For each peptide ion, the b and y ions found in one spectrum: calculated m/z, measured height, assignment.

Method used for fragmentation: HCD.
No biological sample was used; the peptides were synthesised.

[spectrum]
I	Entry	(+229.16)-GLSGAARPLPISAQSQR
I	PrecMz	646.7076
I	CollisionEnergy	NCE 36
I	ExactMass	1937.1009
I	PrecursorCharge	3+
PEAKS
1) 175.119   525 = y(1)
2) 287.192   100 = b(1)
3) 303.178   50 = y(2)
4) 390.210   50 = y(3)
5) 400.276   125 = b(2)
6) 421.756   1000 = b(7)++
7) 443.741   150 = y(8)++
8) 470.282   25 = b(8)++
9) 487.308   75 = b(3)
10) 518.268   50 = y(4)
11) 526.824   300 = b(9)++
12) 544.329   175 = b(4)
13) 575.351   50 = b(10)++
14) 615.366   475 = b(5)
15) 631.893   225 = b(11)++
16) 675.409   325 = b(12)++
17) 676.337   275 = y(6)
18) 686.403   250 = b(6)
19) 710.927   300 = b(13)++
20) 726.408   75 = y(14)++
21) 769.924   200 = y(15)++
22) 774.957   425 = b(14)++
23) 789.421   100 = y(7)
24) 818.473   225 = b(15)++
25) 826.466   200 = y(16)++
26) 882.502   250 = b(16)++
27) 886.474   875 = y(8)
28) 999.558   75 = y(9)
29) 1096.611   875 = y(10)

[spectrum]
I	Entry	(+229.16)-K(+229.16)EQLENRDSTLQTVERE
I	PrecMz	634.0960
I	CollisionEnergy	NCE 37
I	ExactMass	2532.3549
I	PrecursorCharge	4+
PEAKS
1) 148.060   20 = y(1)
2) 294.218   20 = b(1)++
3) 304.162   60 = y(2)
4) 358.739   50 = b(2)++
5) 422.768   40 = b(3)++
6) 433.204   20 = y(3)
7) 452.938   10 = b(7)+++
8) 479.310   30 = b(4)++
9) 491.280   50 = b(8)+++
10) 532.273   20 = y(4)
11) 543.832   60 = b(5)++
12) 553.974   20 = b(10)+++
13) 591.668   30 = b(11)+++
14) 600.853   20 = b(6)++
15) 633.320   60 = y(5)
16) 634.355   1000 = b(12)+++
17) 668.037   30 = b(13)+++
18) 724.360   40 = y(12)++
19) 744.074   10 = b(15)+++
20) 761.379   40 = y(6)
21) 874.463   20 = y(7)
22) 909.453   10 = y(15)++
23) 1062.543   10 = y(9)

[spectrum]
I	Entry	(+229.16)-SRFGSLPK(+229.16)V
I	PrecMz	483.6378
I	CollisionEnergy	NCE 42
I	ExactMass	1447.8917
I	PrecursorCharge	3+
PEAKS
1) 118.086   20 = y(1)
2) 237.155   150 = b(2)++
3) 286.702   100 = y(3)++
4) 317.202   70 = b(1)
5) 339.200   70 = b(4)++
6) 343.244   20 = y(4)++
7) 382.716   220 = b(5)++
8) 415.271   100 = y(6)++
9) 439.258   90 = b(6)++
10) 475.344   410 = y(2)
11) 487.785   130 = b(7)++
12) 572.397   1000 = y(3)
13) 677.393   40 = b(4)
14) 685.481   60 = y(4)
15) 764.425   150 = b(5)
16) 829.534   30 = y(6)
17) 877.509   120 = b(6)
18) 974.562   60 = b(7)
19) 976.603   30 = y(7)

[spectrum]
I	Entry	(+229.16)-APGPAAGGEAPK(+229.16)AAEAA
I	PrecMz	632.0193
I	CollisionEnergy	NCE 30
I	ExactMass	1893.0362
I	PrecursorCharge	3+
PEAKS
1) 161.092   130 = y(2)
2) 301.207   180 = b(1)
3) 432.209   20 = y(5)
4) 443.763   170 = y(7)++
5) 455.282   230 = b(3)
6) 479.282   80 = y(8)++
7) 623.371   620 = b(5)
8) 694.409   510 = b(6)
9) 731.925   160 = b(12)++
10) 751.430   240 = b(7)
11) 767.443   170 = b(13)++
12) 789.467   70 = y(6)
13) 802.962   160 = b(14)++
14) 808.451   180 = b(8)
15) 867.483   170 = b(15)++
16) 886.520   1000 = y(7)
17) 937.494   170 = b(9)
18) 957.557   150 = y(8)
19) 1008.531   160 = b(10)
20) 1086.599   30 = y(9)
21) 1200.642   40 = y(11)

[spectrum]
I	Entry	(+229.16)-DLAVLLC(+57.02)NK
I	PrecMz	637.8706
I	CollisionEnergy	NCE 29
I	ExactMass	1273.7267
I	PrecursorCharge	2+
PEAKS
1) 147.113   120 = y(1)
2) 261.156   350 = y(2)
3) 345.197   40 = b(1)
4) 421.186   410 = y(3)
5) 458.281   50 = b(2)
6) 529.318   190 = b(3)
7) 534.270   160 = y(4)
8) 628.387   720 = b(4)
9) 647.354   90 = y(5)
10) 741.471   1000 = b(5)
11) 854.555   600 = b(6)
12) 930.544   40 = y(8)
13) 1014.586   250 = b(7)
14) 1128.628   140 = b(8)

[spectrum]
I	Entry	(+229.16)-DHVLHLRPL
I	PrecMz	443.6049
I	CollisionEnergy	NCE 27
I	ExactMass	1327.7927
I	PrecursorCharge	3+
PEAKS
1) 132.102   210 = y(1)
2) 229.155   90 = y(2)
3) 241.632   200 = b(2)++
4) 291.166   400 = b(3)++
5) 318.203   640 = y(5)++
6) 345.197   200 = b(1)
7) 347.708   140 = b(4)++
8) 374.745   330 = y(6)++
9) 385.256   120 = y(3)
10) 416.237   200 = b(5)++
11) 424.279   180 = y(7)++
12) 472.779   40 = b(6)++
13) 482.256   1000 = b(2)
14) 492.809   160 = y(8)++
15) 498.340   520 = y(4)
16) 550.830   50 = b(7)++
17) 581.324   450 = b(3)
18) 635.399   700 = y(5)
19) 694.409   220 = b(4)
20) 748.483   250 = y(6)
21) 847.551   20 = y(7)

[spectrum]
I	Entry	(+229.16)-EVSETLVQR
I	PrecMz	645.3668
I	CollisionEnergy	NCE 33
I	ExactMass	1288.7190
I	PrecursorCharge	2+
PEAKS
1) 175.119   940 = y(1)
2) 303.178   110 = y(2)
3) 359.213   710 = b(1)
4) 402.246   80 = y(3)
5) 458.281   380 = b(2)
6) 515.330   80 = y(4)
7) 545.313   160 = b(3)
8) 616.378   490 = y(5)
9) 674.356   510 = b(4)
10) 745.420   110 = y(6)
11) 775.404   810 = b(5)
12) 832.452   490 = y(7)
13) 888.488   1000 = b(6)
14) 931.521   660 = y(8)
15) 987.556   710 = b(7)
16) 1115.615   300 = b(8)

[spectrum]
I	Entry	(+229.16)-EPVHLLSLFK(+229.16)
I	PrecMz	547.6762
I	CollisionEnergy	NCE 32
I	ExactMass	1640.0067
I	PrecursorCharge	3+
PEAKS
1) 346.700   1000 = b(4)++
2) 359.213   30 = b(1)
3) 376.276   120 = y(1)
4) 403.242   460 = b(5)++
5) 456.266   10 = b(2)
6) 459.784   140 = b(6)++
7) 503.300   140 = b(7)++
8) 523.344   330 = y(2)
9) 543.847   10 = y(7)++
10) 555.334   330 = b(3)
11) 559.842   10 = b(8)++
12) 636.428   150 = y(3)
13) 692.393   140 = b(4)
14) 723.460   450 = y(4)
15) 805.477   20 = b(5)
16) 836.544   250 = y(5)
17) 949.628   60 = y(6)

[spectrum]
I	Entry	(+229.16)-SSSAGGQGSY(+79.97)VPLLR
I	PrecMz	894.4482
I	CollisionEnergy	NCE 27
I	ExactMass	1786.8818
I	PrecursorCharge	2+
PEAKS
1) 175.119   820 = y(1)
2) 288.203   660 = y(2)
3) 317.202   350 = b(1)
4) 404.234   210 = b(2)
5) 491.266   240 = b(3)
6) 498.340   1000 = y(4)
7) 562.303   420 = b(4)
8) 597.408   90 = y(5)
9) 619.325   170 = b(5)
10) 676.346   180 = b(6)
11) 804.405   500 = b(7)
12) 840.438   70 = y(6)
13) 861.426   210 = b(8)
14) 927.470   110 = y(7)
15) 948.458   90 = b(9)
16) 984.491   440 = y(8)
17) 1169.571   150 = y(10)
18) 1191.488   170 = b(10)
19) 1226.593   360 = y(11)
20) 1290.557   760 = b(11)
21) 1297.630   150 = y(12)
22) 1384.662   140 = y(13)
23) 1471.694   210 = y(14)
24) 1500.693   300 = b(13)
25) 1613.777   290 = b(14)

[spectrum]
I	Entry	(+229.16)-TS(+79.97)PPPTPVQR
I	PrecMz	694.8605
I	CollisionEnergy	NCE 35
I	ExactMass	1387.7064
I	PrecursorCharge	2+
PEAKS
1) 175.119   210 = y(1)
2) 331.218   130 = b(1)
3) 397.730   20 = y(7)++
4) 402.246   30 = y(3)
5) 446.256   10 = y(8)++
6) 498.216   260 = b(2)
7) 499.299   80 = y(4)
8) 697.399   50 = y(6)
9) 794.452   90 = y(7)
10) 890.422   20 = b(6)
11) 891.505   1000 = y(8)
12) 1214.602   20 = b(9)